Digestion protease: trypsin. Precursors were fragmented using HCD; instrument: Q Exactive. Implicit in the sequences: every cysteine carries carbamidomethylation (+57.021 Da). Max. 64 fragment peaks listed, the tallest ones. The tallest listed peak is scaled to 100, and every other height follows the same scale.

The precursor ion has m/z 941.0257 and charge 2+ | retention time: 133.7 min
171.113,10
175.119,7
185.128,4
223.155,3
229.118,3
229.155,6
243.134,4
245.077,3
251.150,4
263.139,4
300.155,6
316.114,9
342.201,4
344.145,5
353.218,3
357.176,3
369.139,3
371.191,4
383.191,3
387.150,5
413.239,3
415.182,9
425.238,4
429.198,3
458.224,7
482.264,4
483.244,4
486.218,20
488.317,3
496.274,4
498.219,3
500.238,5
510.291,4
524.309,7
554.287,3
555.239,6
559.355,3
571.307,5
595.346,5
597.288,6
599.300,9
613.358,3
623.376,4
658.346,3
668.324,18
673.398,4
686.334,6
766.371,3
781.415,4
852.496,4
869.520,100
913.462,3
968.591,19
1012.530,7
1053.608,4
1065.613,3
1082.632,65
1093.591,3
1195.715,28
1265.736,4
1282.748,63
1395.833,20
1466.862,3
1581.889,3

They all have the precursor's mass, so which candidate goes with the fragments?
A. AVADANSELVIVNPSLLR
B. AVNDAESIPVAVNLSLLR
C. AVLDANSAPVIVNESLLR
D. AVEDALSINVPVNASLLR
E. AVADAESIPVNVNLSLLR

D (AVEDALSINVPVNASLLR).

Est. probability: 99%
Fragment ions: b2 171.113 | y1 175.119 | internal AL 185.128 | internal VE 229.118 | internal ED 245.077 | b3 300.155 | internal EDA 316.114 | internal VED 344.145 | b4 415.182 | internal EDAL 429.198 | a5 458.224 | b5 486.218 | y4 488.317 | y5 559.355 | a6 571.307 | b6 599.300 | b7-H2O 668.324 | y6 673.398 | b7 686.334 | b8-H2O 781.415 | y8-NH3 852.496 | y8 869.520 | b9 913.462 | y9 968.591 | b10 1012.530 | y10-NH3 1065.613 | y10 1082.632 | y11 1195.715 | y12 1282.748 | y13 1395.833 | y14 1466.862 | y15 1581.889